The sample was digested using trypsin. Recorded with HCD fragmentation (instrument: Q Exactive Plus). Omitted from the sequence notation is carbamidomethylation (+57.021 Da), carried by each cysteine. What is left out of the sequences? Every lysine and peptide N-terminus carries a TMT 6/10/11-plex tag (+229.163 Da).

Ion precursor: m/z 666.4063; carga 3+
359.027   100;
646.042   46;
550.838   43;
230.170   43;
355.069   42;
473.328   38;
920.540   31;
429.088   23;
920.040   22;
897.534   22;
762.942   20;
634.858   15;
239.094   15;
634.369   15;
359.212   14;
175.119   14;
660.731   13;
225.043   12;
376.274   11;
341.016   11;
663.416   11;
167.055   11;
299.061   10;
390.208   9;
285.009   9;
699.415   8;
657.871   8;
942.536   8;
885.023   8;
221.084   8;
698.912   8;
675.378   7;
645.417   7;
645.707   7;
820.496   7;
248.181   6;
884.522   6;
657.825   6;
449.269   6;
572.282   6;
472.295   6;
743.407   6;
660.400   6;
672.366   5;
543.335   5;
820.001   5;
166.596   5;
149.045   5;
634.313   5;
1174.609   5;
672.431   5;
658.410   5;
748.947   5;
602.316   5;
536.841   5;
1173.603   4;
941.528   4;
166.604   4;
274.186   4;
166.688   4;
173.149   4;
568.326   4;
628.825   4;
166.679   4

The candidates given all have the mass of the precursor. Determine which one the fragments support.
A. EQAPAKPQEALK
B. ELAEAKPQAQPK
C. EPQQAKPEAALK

The answer is B.

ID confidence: confident, 99%
Peaks accounted for: intact tag 230.17; b(1) 359.21; y(1) 376.27; y(6)²⁺ 449.27; b(2) 472.30; y(2) 473.33; b(3) 543.34; b(6)²⁺ 550.84; precursor-H2O³⁺ 660.40; precursor-NH3³⁺ 660.73; y(8)²⁺ 663.42; b(4) 672.37; y(4) 672.43; b(9)²⁺ 698.91; b(9)²⁺+i 699.42; b(5) 743.41; b(10)²⁺ 762.94; y(11)²⁺ 820.00; y(11)²⁺+i 820.50; y(6) 897.53